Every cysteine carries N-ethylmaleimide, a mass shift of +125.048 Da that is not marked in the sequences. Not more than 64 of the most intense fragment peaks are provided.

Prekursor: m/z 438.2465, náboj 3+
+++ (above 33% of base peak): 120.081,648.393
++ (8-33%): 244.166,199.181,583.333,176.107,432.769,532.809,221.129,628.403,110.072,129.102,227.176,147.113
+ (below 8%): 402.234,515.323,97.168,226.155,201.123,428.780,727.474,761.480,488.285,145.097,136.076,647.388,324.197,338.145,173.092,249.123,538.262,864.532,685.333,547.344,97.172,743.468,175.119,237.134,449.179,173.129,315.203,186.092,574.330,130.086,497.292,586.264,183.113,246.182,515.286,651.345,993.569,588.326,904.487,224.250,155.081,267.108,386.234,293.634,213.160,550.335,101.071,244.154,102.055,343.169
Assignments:
* 120.081 = imm F
* 244.166 = y2
* 199.181 = internal II-CO
* 583.333 = y11(2+)
* 432.769 = y8(2+)
* 532.809 = y10(2+)
* 221.129 = a2
* 628.403 = y6
* 110.072 = imm H
* 129.102 = y1-H2O
* 227.176 = internal II
* 147.113 = y1
* 402.234 = y4
* 515.323 = y5
* 226.155 = y2-H2O
* 201.123 = internal IS
* 727.474 = y7
* 488.285 = y9-H2O(2+)
* 145.097 = internal TA-CO
* 338.145 = internal AEH
* 173.092 = internal TA
* 249.123 = b2
* 864.532 = y8
* 685.333 = b6
* 237.134 = internal HV
* 173.129 = internal IS-CO
* 315.203 = y3
* 574.330 = y11-H2O(2+)
* 130.086 = y1-NH3
* 497.292 = y9(2+)
* 586.264 = b5
* 183.113 = internal IS-H2O
* 993.569 = y9
* 155.081 = internal TA-H2O
* 267.108 = internal EH
* 293.634 = b5(2+)
* 213.160 = internal VI
* 102.055 = imm E
* 343.169 = b6(2+)
Suggested sequence: FTAEHVIISAPK (confident, 99%)
Chemical formula: C61H97N15O17
Matched intensity: 74%
Bonds covered: 11 of 11
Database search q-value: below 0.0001
Source protein: HECT-type E3 ubiquitin transferase (HUWE1, X2JF73)
Position in protein: 4441-4452
Observed mass: 1311.718 Da

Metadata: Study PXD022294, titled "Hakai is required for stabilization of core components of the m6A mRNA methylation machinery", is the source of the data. Source species: Drosophila melanogaster. Conditions of this sample: strain: S2R+; material: cells; genotype: control knockdown (lacZ dsRNA). Digested with trypsin. MS2 spectra: HCD, acquired on Q Exactive Plus.